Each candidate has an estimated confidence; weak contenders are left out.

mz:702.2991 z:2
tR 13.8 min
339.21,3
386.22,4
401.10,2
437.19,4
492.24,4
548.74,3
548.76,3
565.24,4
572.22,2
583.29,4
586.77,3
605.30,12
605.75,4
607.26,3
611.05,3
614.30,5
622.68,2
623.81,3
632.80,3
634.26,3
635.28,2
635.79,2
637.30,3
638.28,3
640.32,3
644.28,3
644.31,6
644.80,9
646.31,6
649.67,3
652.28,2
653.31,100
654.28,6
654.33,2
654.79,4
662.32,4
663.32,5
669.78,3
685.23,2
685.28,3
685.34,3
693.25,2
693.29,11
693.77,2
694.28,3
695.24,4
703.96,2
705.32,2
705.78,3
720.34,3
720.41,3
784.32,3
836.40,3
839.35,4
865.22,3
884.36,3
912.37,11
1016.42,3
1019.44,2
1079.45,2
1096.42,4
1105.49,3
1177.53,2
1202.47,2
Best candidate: RLS[Phospho]QSMESNSGK 0.90
Molecular formula: C51H91N18O24PS
Matched intensity: 45%
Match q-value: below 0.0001
Taxon: Homo sapiens
Measured neutral mass: 1402.584 Da
Order taken from the database: R1-S3, M6-E7, S8-K12
Fragment matches:
m/z 339.21: b3-H3PO4
m/z 437.19: b3
m/z 492.24: y5
m/z 565.24: b4
m/z 652.28: b5
m/z 653.31: prec-H3PO4++
m/z 685.34: b6-H3PO4
m/z 693.29: prec-H2O++
m/z 839.35: y8
m/z 912.37: b7
m/z 1096.42: b9-NH3

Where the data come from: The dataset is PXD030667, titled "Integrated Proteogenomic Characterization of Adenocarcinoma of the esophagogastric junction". The specimen is from Homo sapiens. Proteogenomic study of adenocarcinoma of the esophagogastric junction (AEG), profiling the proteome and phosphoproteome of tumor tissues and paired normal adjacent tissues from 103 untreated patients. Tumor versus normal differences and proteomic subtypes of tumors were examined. The digestion used trypsin. The mass spectrometer was autoflex.